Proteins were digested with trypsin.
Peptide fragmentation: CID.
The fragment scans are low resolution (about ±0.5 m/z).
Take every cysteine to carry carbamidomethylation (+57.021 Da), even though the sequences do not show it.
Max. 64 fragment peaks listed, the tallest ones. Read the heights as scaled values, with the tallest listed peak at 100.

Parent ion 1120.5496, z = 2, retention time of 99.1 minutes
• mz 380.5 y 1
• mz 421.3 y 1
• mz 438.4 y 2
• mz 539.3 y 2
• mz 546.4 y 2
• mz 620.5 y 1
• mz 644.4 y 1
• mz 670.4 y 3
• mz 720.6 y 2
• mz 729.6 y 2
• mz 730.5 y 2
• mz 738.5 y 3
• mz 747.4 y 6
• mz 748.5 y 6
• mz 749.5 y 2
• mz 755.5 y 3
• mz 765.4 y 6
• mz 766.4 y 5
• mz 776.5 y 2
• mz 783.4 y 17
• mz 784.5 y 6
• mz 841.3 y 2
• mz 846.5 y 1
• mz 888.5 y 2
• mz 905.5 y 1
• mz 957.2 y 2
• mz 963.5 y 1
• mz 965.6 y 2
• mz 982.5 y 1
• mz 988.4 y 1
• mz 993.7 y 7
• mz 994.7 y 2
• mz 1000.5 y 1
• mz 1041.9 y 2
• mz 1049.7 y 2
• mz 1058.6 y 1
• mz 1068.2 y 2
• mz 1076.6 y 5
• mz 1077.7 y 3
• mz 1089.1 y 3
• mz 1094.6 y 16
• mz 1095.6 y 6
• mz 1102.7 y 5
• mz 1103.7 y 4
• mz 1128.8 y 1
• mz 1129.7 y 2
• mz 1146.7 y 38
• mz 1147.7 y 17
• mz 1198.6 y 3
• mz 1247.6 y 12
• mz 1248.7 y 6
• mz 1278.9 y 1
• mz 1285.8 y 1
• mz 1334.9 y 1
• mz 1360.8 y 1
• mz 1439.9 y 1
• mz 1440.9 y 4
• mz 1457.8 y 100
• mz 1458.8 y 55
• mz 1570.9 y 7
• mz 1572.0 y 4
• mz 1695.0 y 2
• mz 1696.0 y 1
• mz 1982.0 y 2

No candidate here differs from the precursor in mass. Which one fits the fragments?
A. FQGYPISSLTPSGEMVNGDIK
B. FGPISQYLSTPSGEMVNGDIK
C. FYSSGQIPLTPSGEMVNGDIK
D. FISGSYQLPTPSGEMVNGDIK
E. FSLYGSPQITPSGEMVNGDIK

Option C: FYSSGQIPLTPSGEMVNGDIK. The b and y ions that match come to 12 for A, 11 for B, 17 for C, 13 for D and 11 for E.

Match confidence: confident
Fragment matches: 1146.7 -> y(11) | 1247.6 -> y(12) | 1457.8 -> y(14) | 729.6 -> y(14)++ | 1570.9 -> y(15) | 670.4 -> b(6) | 783.4 -> b(7) | 993.7 -> b(9) | 1094.6 -> b(10) | 1695.0 -> b(16) | 888.5 -> y(8)-NH3 | 1440.9 -> y(14)-NH3 | 765.4 -> b(7)-H2O | 1076.6 -> b(10)-H2O | 755.5 -> a(7) | 784.5 -> b(7) isotope | 994.7 -> b(9) isotope | 1095.6 -> b(10) isotope | 1147.7 -> y(11) isotope | 1248.7 -> y(12) isotope | 1458.8 -> y(14) isotope | 1572.0 -> y(15) isotope | 1696.0 -> b(16) isotope